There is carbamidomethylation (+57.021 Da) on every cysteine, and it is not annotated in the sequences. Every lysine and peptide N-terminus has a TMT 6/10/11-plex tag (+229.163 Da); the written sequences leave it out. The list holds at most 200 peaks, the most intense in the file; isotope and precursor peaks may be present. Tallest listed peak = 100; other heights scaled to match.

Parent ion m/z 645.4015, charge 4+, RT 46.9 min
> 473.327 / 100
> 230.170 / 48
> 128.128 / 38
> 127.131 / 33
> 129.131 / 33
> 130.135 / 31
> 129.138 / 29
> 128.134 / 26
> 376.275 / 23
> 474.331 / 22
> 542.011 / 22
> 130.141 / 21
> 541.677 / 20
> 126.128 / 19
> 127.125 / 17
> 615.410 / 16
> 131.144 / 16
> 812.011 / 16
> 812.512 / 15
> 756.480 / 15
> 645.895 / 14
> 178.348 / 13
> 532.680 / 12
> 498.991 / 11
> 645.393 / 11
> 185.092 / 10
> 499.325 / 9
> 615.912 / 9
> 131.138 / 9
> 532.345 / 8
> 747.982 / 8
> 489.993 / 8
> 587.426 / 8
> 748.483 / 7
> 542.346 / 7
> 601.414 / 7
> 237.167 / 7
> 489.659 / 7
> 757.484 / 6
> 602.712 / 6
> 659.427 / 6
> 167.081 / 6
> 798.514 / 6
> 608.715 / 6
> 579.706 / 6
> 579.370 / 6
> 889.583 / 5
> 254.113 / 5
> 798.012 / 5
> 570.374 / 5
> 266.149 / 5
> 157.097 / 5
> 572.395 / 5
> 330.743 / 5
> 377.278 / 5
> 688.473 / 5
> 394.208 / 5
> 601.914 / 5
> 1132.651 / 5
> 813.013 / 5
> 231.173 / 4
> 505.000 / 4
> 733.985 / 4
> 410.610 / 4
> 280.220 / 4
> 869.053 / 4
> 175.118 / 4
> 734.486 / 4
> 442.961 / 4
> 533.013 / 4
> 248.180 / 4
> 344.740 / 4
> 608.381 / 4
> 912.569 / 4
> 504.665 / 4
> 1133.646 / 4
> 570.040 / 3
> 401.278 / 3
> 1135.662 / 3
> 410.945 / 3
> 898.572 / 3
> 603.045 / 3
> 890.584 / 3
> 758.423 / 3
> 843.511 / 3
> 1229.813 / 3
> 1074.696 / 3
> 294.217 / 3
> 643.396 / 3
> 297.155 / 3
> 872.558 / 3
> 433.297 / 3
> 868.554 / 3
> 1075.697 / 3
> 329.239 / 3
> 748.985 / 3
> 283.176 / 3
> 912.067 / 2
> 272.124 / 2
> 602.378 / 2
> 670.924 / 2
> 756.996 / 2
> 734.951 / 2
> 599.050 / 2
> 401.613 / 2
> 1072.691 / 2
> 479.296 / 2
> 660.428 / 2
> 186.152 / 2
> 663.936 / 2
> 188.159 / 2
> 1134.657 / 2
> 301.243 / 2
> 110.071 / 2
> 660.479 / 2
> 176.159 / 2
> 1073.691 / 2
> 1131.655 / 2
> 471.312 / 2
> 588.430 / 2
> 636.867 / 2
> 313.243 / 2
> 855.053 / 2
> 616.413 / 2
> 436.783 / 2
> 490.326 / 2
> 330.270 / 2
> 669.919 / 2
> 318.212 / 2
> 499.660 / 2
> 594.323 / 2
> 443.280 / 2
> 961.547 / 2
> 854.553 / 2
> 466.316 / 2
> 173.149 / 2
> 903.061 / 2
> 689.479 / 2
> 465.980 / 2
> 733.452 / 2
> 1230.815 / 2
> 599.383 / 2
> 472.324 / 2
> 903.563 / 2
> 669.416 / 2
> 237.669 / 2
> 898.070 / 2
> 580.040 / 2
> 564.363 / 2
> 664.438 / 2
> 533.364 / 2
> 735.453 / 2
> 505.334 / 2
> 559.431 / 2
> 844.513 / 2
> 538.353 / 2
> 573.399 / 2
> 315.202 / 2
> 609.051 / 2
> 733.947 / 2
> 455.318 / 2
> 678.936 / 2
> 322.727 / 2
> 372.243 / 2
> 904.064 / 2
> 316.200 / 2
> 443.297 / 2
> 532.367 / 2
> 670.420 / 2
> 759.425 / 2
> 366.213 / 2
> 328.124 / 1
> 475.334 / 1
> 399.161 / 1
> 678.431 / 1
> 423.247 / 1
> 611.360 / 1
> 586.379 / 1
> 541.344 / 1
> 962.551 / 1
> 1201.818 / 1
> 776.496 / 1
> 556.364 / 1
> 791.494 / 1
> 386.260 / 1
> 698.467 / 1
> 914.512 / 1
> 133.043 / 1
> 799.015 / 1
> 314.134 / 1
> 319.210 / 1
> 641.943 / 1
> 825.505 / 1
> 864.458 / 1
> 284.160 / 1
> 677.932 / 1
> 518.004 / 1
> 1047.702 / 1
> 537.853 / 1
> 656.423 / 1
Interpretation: KTPSKPPAQLSPSVPK
Estimated confidence: 0.90
Also possible: nothing close
PTMs: only the fixed ones | Molecular formula: C107[13C]16H208N24[15N]4O30 | Mass error: -10.1 ppm | Bonds covered: 13 of 15 | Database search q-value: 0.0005 | Protein match: DNA repair protein XRCC1 (XRCC1, P18887) | Protein positions: 256-271 | Organism: Homo sapiens | Neutral mass: 2577.577 Da
Fragment ions: y1 at 376.275 | y2 at 473.327 | y2++ at 237.167 | y3 at 572.395 | y4 at 659.427 | y5 at 756.480 | y6 at 843.511 | b1 at 587.426 | b1++ at 294.217 | b2 at 688.473 | b2++ at 344.740 | b4 at 872.558 | b4++ at 436.783 | b5 at 1229.813 | b5++ at 615.410 | b5+++ at 410.610 | b6++ at 663.936 | b6+++ at 442.961 | b8++ at 747.982 | b8+++ at 498.991 | b9++ at 812.011 | b9+++ at 541.677 | b10++ at 868.554 | b10+++ at 579.370 | b11++ at 912.067 | b11+++ at 608.381 | y2-H2O at 455.318 | y6-H2O at 825.505 | b4-H2O at 854.553 | b11-H2O++ at 903.061 | a1 at 559.431 | a2 at 660.479 | a5 at 1201.818 | int PS-CO at 157.097 | int PS-H2O at 167.081 | int PS at 185.092 | int SPS-H2O at 254.113 | int PPA at 266.149 | int SPS at 272.124 | int PSV at 284.160 | int PAQ at 297.155 | int PPAQ at 394.208 | int PSK at 542.346 | int PPAQLS at 594.323 | int TPSK at 643.396 | tag ion at 230.170 | reporter at 126.128 | reporter at 127.125 | reporter at 127.131 | reporter at 128.128 | reporter at 128.134 | reporter at 129.131 | reporter at 129.138 | reporter at 130.135 | reporter at 130.141 | reporter at 131.138 | reporter at 131.144 | tag ion iso1 at 231.173 | y2++ iso1 at 237.669 | y1 iso1 at 377.278 | b5+++ iso1 at 410.945 | b6+++ iso1 at 443.297 | y2 iso1 at 474.331 | y2 iso2 at 475.334 | b8+++ iso1 at 499.325 | b8+++ iso2 at 499.660 | b9+++ iso1 at 542.011 | y3 iso1 at 573.399 | b10+++ iso1 at 579.706 | b10+++ iso2 at 580.040 | b1 iso1 at 588.430 | b11+++ iso1 at 608.715 | b11+++ iso2 at 609.051 | b5++ iso1 at 615.912 | b5++ iso2 at 616.413 | y4 iso1 at 660.428 | b6++ iso1 at 664.438 | b2 iso1 at 689.479 | b8++ iso1 at 748.483 | b8++ iso2 at 748.985 | y5 iso1 at 757.484 | b9++ iso1 at 812.512 | b9++ iso2 at 813.013 | y6 iso1 at 844.513 | b10++ iso1 at 869.053 | b11-H2O++ iso1 at 903.563 | b11-H2O++ iso2 at 904.064 | b11++ iso1 at 912.569 | b5 iso1 at 1230.815

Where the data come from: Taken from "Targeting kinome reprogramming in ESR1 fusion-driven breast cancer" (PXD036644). The study covers Homo sapiens and Mus musculus. Sample details: material: patient-derived xenograft tumor; clinical group: ER-positive breast cancer; fraction: 05. Protease for the digest: trypsin. Tandem mass spectra were obtained on LTQ Orbitrap by means of HCD fragmentation.